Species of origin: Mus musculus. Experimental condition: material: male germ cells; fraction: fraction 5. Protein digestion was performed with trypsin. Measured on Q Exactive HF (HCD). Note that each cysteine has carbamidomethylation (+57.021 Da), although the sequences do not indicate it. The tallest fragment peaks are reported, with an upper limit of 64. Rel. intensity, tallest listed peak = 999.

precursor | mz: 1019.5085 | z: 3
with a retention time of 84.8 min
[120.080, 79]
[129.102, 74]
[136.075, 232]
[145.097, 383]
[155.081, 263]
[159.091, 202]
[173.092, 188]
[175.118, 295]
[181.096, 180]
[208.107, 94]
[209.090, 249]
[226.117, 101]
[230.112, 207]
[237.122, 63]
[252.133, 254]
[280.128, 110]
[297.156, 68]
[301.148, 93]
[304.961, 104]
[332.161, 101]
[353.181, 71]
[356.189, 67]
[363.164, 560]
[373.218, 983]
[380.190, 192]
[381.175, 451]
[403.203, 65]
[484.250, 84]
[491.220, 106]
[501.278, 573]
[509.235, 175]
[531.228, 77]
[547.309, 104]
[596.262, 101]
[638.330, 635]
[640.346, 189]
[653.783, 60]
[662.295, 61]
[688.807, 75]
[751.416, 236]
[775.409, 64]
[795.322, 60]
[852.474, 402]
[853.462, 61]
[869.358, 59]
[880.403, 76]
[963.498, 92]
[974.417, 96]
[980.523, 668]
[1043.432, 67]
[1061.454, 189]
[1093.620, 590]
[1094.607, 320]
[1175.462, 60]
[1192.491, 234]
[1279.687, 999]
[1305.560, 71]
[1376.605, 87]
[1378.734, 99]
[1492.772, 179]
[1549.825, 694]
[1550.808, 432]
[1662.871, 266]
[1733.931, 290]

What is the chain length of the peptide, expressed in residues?
Number of residues: 27.

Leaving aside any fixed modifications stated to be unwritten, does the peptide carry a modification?
No modification to report.

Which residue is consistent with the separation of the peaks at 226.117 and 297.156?
Subtraction gives 71.039, which matches the residue mass of alanine (A) (71.037).

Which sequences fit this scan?
1. QPATQSDTYSMLALGNVWLQTLHQPTR - confident

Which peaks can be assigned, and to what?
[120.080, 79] unknown
[129.102, 74] unknown
[136.075, 232] imm. Y
[145.097, 383] int AT-CO
[155.081, 263] int AT-H2O
[159.091, 202] imm. W
[173.092, 188] int AT
[175.118, 295] y1
[181.096, 180] unknown
[208.107, 94] b2-H2O
[209.090, 249] b2-NH3
[226.117, 101] b2
[230.112, 207] int TQ
[237.122, 63] unknown
[252.133, 254] unknown
[280.128, 110] b3-NH3
[297.156, 68] b3
[301.148, 93] int ATQ
[304.961, 104] unknown
[332.161, 101] int SML
[353.181, 71] unknown
[356.189, 67] y3-NH3
[363.164, 560] unknown
[373.218, 983] y3
[380.190, 192] b4-H2O
[381.175, 451] b4-NH3
[403.203, 65] unknown
[484.250, 84] y4-NH3
[491.220, 106] unknown
[501.278, 573] y4
[509.235, 175] b5-NH3
[531.228, 77] unknown
[547.309, 104] y9++
[596.262, 101] b6-NH3
[638.330, 635] y5
[640.346, 189] y10++
[653.783, 60] unknown
[662.295, 61] unknown
[688.807, 75] unknown
[751.416, 236] y6
[775.409, 64] y13++
[795.322, 60] unknown
[852.474, 402] y7
[853.462, 61] unknown
[869.358, 59] unknown
[880.403, 76] unknown
[963.498, 92] y8-NH3
[974.417, 96] b9-H2O
[980.523, 668] y8
[1043.432, 67] unknown
[1061.454, 189] b10-H2O
[1093.620, 590] y9
[1094.607, 320] unknown
[1175.462, 60] unknown
[1192.491, 234] b11-H2O
[1279.687, 999] y10
[1305.560, 71] b12-H2O
[1376.605, 87] b13-H2O
[1378.734, 99] y11
[1492.772, 179] unknown
[1549.825, 694] y13
[1550.808, 432] unknown
[1662.871, 266] unknown
[1733.931, 290] y15

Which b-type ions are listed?
b2 and b3.